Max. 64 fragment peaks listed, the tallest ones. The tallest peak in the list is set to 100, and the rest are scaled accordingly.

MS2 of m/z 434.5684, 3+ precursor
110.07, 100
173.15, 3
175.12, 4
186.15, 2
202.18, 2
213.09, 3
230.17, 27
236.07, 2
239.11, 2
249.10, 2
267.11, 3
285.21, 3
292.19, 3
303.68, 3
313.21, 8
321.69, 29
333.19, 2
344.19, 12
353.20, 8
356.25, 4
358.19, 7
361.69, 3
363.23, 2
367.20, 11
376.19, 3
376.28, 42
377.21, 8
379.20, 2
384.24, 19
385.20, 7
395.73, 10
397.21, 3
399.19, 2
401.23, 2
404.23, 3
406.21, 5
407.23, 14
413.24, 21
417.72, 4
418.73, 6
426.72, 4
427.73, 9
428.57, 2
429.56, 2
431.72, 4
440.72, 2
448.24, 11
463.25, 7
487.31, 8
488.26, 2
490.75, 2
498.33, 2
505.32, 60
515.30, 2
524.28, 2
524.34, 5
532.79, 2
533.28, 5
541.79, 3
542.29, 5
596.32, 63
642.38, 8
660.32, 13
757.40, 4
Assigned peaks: 376.28 -> y1, 505.32 -> y2, 642.38 -> y3, 321.69 -> y3^2, 757.40 -> y4, 379.20 -> y4^2, 427.73 -> y5^2, 463.25 -> y6^2, 377.21 -> b1, 448.24 -> b2, 660.32 -> b4, 399.19 -> b5^2, 487.31 -> y2-H2O, 418.73 -> y5-H2O^2, 384.24 -> b2-CH4SO, 596.32 -> b4-CH4SO, 413.24 -> precursor-CH4SO^3, 428.57 -> precursor-H2O^3, 213.09 -> int PD, 239.11 -> int HE-CO, 249.10 -> int HE-H2O, 267.11 -> int HE, 110.07 -> imm H, 230.17 -> intact tag
Candidate sequences: {"(+229.16)-M(+15.99)APDHEK(+229.16)": "secure"}
Elemental formula: C50[13C]8H94N12[15N]2O17S | Mass error: -1.3 ppm | Bonds covered: 6 of 6 | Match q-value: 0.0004 | From protein: DnaJ homolog subfamily C member 7 (Dnajc7, A0A0G2K435) | Observed mass: 1300.683 Da | Residues the ladder does not order: none

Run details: Sample: Rattus norvegicus. Protease for the digest: trypsin. Measured on Q Exactive (HCD).